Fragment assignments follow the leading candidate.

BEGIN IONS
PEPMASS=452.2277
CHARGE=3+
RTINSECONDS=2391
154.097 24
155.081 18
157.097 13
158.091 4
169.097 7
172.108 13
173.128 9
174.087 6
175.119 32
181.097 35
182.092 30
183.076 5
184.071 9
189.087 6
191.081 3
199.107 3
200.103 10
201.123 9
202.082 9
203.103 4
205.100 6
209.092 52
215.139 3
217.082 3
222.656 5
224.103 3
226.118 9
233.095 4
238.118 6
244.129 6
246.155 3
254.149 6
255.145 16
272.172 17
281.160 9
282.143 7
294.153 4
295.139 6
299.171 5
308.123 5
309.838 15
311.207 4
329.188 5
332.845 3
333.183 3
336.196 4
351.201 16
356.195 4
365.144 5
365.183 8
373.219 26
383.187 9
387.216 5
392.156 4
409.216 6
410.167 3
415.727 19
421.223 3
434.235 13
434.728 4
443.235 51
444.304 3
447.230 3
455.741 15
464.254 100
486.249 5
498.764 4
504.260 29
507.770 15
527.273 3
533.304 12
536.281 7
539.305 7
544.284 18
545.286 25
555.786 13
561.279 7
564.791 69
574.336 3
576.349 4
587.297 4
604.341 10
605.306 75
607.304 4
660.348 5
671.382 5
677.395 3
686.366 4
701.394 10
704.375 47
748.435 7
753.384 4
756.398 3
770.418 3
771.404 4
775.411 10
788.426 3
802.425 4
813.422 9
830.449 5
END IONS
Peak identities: 175.119 y1 +R; 444.304 y3 +IR; 222.656 y3^2; 387.216 y6^2 +AEE; 830.449 y7 +G; 415.727 y7^2; 464.254 y8^2 +P; 507.770 y9^2 +S; 536.281 y10^2 +G; 564.791 y11^2 +G; 409.216 y12^3 +P; 158.091 y1-NH3; 756.398 y6-NH3; 813.422 y7-NH3; 455.741 y8-NH3^2; 498.764 y9-H2O^2; 527.273 y10-H2O^2; 555.786 y11-H2O^2; 209.092 b2-H2O; 410.167 b5-H2O; 199.107 a2; 184.071 internal GGS-H2O; 202.082 internal GGS; 226.118 internal PGA
Ranking:
* EPGGSPGAEEIRR - 99%
Elemental formula: C55H91N19O21 | Calculated monoisotopic mass: 1353.6637 Da | Error: -1.8 ppm | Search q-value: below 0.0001 | Neutral mass: 1353.661 Da | Order not fixed by the main ion series: A8-E10, I11-R12
Looks chimeric with: QAVTMTPR, charge 2, m/z 452.24; its peaks: 200.103 b2; 272.172 y2; 299.171 b3; 373.219 y3; 504.260 y4; 605.306 y5; 704.375 y6; 775.411 y7

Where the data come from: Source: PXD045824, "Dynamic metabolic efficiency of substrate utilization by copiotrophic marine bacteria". The study's record names Alteromonas macleodii and Ruegeria pomeroyi DSS-3. Recorded for this sample: strain: DSS-3; material: cells; medium: acetate. The enzyme used for digestion was trypsin. Spectra were acquired on Orbitrap Fusion.